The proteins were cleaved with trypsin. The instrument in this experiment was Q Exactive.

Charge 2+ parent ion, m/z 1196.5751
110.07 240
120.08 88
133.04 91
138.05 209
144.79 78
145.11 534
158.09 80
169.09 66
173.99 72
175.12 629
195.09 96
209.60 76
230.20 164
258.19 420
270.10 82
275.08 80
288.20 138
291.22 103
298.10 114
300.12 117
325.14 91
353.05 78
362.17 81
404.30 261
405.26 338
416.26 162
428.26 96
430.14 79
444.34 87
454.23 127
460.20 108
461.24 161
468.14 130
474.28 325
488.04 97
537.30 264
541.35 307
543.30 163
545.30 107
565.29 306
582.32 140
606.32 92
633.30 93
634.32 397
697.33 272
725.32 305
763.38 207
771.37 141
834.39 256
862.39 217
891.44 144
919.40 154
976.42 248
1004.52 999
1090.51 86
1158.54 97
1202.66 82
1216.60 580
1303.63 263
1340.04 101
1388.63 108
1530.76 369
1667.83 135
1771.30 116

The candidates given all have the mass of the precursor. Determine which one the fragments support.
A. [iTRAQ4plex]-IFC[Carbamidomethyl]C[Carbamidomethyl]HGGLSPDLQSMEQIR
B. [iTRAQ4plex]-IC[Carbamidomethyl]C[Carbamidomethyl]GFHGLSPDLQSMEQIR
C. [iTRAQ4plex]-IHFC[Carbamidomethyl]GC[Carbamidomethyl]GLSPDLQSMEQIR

Candidate A: [iTRAQ4plex]-IFC[Carbamidomethyl]C[Carbamidomethyl]HGGLSPDLQSMEQIR. b and y ion matches: 19 for A, 13 for B and 13 for C.

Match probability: 99%
Peaks accounted for: Imm-H = 110.07, Imm-F = 120.08, Imm-C(cam) = 133.04, intact tag = 145.11, y_1-17 = 158.09, y_1 = 175.12, int(HG) = 195.09, a_1 = 230.20, b_1 = 258.19, int(C[Carbamidomethyl]H-28) = 270.10, y_2 = 288.20, int(C[Carbamidomethyl]H) = 298.10, int(SPD) = 300.12, b_2 = 405.26, y_3 = 416.26, int(PDLQ) = 454.23, int(FC[Carbamidomethyl]C[Carbamidomethyl]) = 468.14, a_3 = 537.30, y_4 = 545.30, b_3 = 565.29, a_4 = 697.33, b_4 = 725.32, y_6 = 763.38, a_5 = 834.39, b_5 = 862.39, y_7 = 891.44, b_6 = 919.40, b_7 = 976.42, y_8 = 1004.52, b_9-18 = 1158.54, y_10 = 1216.60, y_11 = 1303.63, b_11 = 1388.63, y_14 = 1530.76, y_15 = 1667.83